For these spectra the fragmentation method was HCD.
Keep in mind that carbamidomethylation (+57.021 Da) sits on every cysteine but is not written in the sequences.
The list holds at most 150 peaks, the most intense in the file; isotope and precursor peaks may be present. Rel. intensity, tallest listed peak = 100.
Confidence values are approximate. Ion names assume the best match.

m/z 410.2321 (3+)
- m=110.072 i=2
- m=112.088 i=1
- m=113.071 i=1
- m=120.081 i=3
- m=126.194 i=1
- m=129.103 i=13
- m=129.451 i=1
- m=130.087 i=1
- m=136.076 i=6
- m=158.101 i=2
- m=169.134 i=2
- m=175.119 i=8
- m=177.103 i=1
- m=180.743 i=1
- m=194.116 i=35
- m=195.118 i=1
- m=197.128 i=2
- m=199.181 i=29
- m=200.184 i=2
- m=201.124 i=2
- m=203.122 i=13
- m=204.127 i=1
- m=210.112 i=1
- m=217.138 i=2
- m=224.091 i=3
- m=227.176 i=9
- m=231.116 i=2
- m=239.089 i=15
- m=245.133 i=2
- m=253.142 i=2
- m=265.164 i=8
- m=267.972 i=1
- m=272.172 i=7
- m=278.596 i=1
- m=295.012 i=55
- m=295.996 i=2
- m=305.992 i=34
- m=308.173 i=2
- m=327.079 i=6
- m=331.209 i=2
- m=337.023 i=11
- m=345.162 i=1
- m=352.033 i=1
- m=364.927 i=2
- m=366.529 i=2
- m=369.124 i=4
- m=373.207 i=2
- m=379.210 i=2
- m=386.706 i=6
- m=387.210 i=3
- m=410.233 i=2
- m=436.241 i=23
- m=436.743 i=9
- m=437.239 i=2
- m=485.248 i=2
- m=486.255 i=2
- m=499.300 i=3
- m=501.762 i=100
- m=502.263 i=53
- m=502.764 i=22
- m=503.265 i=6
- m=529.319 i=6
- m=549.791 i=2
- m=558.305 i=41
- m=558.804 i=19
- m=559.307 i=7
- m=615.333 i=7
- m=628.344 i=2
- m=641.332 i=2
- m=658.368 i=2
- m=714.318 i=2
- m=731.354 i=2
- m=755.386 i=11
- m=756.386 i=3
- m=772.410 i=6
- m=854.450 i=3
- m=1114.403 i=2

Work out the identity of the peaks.
m/z 175.119: y1
m/z 272.172: y2
m/z 529.319: y4
m/z 265.164: y4^2
m/z 658.368: y5
m/z 772.410: y6
m/z 386.706: y6^2
m/z 436.241: y7^2
m/z 501.762: y8^2
m/z 558.305: y9^2
m/z 227.176: b2
m/z 641.332: y5-NH3
m/z 755.386: y6-NH3
m/z 854.450: y7-NH3
m/z 549.791: y9-NH3^2
m/z 199.181: a2
m/z 410.233: p^3
m/z 203.122: internal MV-CO
m/z 217.138: internal LM-CO
m/z 231.116: internal MV
m/z 245.133: internal LM
m/z 345.162: internal MVN
m/z 112.088: immonium R-NH3
m/z 200.184: a2 isotope
m/z 204.127: internal MV-CO isotope
m/z 387.210: y6^2 isotope
m/z 436.743: y7^2 isotope
m/z 502.263: y8^2 isotope
m/z 502.764: y8^2 2nd isotope
m/z 503.265: y8^2 3rd isotope
m/z 558.804: y9^2 isotope
m/z 559.307: y9^2 2nd isotope
m/z 756.386: y6-NH3 isotope

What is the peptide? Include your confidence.
1) LLMVNETRPR - 99%

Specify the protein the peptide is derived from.
Diphthine methyltransferase (DPH7, Q9BTV6), residues 175 to 184.